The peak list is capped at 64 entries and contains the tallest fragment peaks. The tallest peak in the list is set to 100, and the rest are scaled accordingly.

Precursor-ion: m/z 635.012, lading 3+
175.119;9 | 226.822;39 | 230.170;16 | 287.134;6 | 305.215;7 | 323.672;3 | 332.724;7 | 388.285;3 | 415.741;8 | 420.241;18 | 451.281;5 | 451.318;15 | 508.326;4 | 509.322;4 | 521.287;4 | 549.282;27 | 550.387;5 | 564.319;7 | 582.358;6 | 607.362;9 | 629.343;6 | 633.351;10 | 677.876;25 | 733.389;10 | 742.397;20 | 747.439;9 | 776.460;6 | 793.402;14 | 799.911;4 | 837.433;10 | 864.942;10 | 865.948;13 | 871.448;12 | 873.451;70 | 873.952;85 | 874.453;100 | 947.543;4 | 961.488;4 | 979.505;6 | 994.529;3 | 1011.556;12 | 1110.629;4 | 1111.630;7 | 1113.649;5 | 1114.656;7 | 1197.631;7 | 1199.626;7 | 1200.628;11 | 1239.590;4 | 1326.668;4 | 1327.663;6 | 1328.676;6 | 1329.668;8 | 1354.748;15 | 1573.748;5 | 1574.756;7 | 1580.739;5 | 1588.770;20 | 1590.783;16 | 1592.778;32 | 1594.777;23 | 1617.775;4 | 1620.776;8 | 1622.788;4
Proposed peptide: (+304.21)-DEPFVSMEGK(+304.21)R, probability 99%
Share of listed intensity explained: 35%
Backbone bonds with an ion: 7 of 10
Stretches of unproven order: P3-F4, M7-E8, G9-K10
Annotation: y1 at 175.119, y3²⁺ at 332.724, y6 at 1011.556, y7 at 1110.629, y9 at 1354.748, y9²⁺ at 677.876, y10²⁺ at 742.397, b1 at 420.241, b2 at 549.282, b4 at 793.402, b6 at 979.505, b8 at 1239.590, y4-NH3 at 776.460, y6-NH3 at 994.529, y10-H2O²⁺ at 733.389, b5-H2O at 874.453, b6-H2O at 961.488, a2 at 521.287, tag ion at 305.215

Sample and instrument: Peptides were generated by digestion with trypsin. These spectra were measured on Orbitrap Fusion Lumos.